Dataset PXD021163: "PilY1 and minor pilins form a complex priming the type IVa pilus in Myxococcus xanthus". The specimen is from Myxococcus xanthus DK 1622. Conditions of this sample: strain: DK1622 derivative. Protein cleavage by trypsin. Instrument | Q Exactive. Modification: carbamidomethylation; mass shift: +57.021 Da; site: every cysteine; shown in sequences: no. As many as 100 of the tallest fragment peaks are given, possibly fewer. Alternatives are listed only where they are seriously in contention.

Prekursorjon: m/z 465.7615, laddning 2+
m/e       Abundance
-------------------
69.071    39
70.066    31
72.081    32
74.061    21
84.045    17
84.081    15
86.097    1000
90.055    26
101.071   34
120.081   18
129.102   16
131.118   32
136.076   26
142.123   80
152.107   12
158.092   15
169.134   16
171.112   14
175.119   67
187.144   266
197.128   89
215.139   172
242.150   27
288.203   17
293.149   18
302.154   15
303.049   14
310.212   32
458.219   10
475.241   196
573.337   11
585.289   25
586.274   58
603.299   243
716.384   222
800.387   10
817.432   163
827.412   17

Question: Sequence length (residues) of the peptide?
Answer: Residue count: 8.

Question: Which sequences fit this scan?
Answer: ITIQGGWR [99%]

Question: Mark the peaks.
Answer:
mz,ion
74.06,T immonium
84.05,Q-NH3 immonium
86.10,L/I immonium
101.07,Q immonium
158.09,y1-NH3
175.12,y1
187.14,a2
197.13,b2-H2O
215.14,b2
242.15,IQ internal
302.15,y5++
310.21,b3-H2O
458.22,y4-NH3
475.24,y4
586.27,y5-NH3
603.30,y5
716.38,y6
817.43,y7

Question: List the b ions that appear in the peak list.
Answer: b2.

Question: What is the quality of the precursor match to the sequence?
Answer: Compared with the calculated m/z (465.7614), the error amounts to +0.2 ppm.

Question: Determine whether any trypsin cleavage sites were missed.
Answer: Missed sites: 0.